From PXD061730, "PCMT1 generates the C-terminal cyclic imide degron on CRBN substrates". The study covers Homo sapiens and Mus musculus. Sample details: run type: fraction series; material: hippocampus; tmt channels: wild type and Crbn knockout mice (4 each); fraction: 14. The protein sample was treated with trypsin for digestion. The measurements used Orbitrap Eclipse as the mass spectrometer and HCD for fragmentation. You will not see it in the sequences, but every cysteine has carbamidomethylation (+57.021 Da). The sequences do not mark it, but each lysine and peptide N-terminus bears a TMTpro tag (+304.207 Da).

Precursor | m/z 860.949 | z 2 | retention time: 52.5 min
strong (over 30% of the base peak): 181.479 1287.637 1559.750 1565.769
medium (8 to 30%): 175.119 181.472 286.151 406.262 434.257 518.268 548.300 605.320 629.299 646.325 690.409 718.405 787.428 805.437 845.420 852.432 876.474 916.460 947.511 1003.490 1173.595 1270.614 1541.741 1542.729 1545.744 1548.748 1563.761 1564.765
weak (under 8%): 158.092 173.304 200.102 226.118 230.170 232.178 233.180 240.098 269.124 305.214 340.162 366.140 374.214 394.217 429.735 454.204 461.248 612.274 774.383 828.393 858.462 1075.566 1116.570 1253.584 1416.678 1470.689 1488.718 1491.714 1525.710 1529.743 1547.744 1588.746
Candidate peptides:
- ENGLSAAQQGSAQR (99%)
Modified residues: only the fixed ones | Elemental formula: C63[13C]7H118N22[15N]2O26 | Calculated monoisotopic mass: 1719.8825 Da | Source protein: Protein spire homolog 1 (Spire1, Q52KF3) | Protein positions: 278-291 | Organism: Mus musculus | Order not fixed by the main ion series: A12-Q13
Peak annotations: y1-NH3 158.09, y1 175.12, internal AQ 200.10, y2-NH3 286.15, tag ion 305.21, y3 374.21, a1 406.26, b1 434.26, y4 461.25, y5 518.27, b2 548.30, b3 605.32, y6-NH3 629.30, y6 646.33, a4 690.41, b4 718.41, y7 774.38, b5-H2O 787.43, b5 805.44, y8-NH3 828.39, y8 845.42, precursor-NH3++ 852.43, b6-H2O 858.46, b6 876.47, y9 916.46, b7 947.51, y10 1003.49, b8 1075.57, y11 1116.57, y12 1173.60, y13-NH3 1270.61, y13 1287.64, b13-NH3 1529.74